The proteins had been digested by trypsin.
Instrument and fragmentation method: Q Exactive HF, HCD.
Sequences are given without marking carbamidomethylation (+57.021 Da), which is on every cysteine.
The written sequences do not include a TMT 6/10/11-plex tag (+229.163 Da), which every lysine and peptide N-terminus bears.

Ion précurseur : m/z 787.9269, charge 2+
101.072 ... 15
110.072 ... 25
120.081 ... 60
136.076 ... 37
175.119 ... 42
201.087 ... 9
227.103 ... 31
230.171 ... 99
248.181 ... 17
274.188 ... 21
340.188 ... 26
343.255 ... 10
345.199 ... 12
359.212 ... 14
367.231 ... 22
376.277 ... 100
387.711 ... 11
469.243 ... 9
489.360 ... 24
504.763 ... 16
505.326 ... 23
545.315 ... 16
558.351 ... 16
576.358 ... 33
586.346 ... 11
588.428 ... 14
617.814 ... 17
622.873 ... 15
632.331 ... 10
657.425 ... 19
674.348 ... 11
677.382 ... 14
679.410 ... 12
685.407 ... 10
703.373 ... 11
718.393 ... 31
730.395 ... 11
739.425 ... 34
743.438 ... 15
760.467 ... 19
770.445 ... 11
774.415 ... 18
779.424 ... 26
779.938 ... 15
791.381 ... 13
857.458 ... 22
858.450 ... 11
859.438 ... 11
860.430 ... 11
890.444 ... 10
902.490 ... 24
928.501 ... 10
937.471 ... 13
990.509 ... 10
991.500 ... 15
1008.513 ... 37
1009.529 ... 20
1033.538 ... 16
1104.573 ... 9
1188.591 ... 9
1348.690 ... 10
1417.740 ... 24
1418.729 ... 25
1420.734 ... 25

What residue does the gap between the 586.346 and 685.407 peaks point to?
The residue matching the gap of 99.061 is valine (V), residue mass 99.068.

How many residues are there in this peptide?
It has 12 residues.

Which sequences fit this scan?
1. ENIVGDAMEVLR (prob. 99%)

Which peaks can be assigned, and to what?
175.119 (y1); 230.171 (whole tag); 359.212 (b1); 558.351 (a3); 586.346 (b3); 685.407 (b4); 718.393 (y6); 779.424 (precursor-NH3^2); 857.458 (b6); 890.444 (y8); 928.501 (b7); 1188.591 (b9)

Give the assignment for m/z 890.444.
Peak at m/z 890.444, assigned y8: the last 8 residues (GDAMEVLR), charge 1+.

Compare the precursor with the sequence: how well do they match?
Referenced to the computed m/z of 787.9241, the error is +3.5 ppm.

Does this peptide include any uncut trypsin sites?
No missed cleavages.